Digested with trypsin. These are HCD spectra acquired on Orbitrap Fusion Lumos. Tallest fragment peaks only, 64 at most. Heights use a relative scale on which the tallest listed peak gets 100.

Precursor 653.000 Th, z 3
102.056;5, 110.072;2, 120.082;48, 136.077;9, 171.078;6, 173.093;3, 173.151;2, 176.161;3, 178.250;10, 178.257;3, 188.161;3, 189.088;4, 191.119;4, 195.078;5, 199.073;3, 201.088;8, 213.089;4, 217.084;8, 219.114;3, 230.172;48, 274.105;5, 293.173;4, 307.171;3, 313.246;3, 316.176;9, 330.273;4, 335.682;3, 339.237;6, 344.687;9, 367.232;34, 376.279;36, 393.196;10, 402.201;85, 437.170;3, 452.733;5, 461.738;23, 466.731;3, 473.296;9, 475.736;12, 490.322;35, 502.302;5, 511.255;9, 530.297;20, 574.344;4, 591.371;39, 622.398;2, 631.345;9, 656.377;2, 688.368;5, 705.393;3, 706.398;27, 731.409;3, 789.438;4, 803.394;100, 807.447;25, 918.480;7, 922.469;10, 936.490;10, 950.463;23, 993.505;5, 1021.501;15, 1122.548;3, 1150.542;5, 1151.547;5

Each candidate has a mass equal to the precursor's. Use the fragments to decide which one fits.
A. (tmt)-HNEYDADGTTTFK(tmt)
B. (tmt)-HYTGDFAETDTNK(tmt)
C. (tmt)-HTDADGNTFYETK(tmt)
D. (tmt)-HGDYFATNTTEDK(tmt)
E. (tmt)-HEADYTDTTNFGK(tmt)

Choice B, (tmt)-HYTGDFAETDTNK(tmt). Matched b and y ions stand at 2 for A, 19 for B, 2 for C, 5 for D and 2 for E.

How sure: 99%
Matched peaks: 102.056 [immonium E]; 110.072 [immonium H]; 120.082 [immonium F]; 136.077 [immonium Y]; 173.093 [AE-CO internal]; 189.088 [TD-CO internal]; 191.119 [FA-CO internal]; 199.073 [TD-H2O internal]; 201.088 [AE internal]; 217.084 [TD internal]; 219.114 [FA internal]; 230.172 [cleaved tag]; 274.105 [TGD internal]; 307.171 [b3-H2O 2+]; 316.176 [b3 2+]; 335.682 [b4-H2O 2+]; 339.237 [a1]; 344.687 [b4 2+]; 367.232 [b1]; 376.279 [y1]; 393.196 [b5-H2O 2+]; 402.201 [b5 2+]; 437.170 [YTGD internal]; 466.731 [b6-H2O 2+]; 473.296 [y2-NH3]; 475.736 [b6 2+]; 490.322 [y2]; 502.302 [a2]; 511.255 [b7 2+]; 530.297 [b2]; 574.344 [y3-NH3]; 591.371 [y3]; 631.345 [b3]; 688.368 [b4]; 706.398 [y4]; 789.438 [y5-H2O]; 803.394 [b5]; 807.447 [y5]; 918.480 [y6-H2O]; 922.469 [a6]; 936.490 [y6]; 950.463 [b6]; 993.505 [a7]; 1021.501 [b7]; 1122.548 [a8]; 1150.542 [b8]; 1151.547 [b8 13C]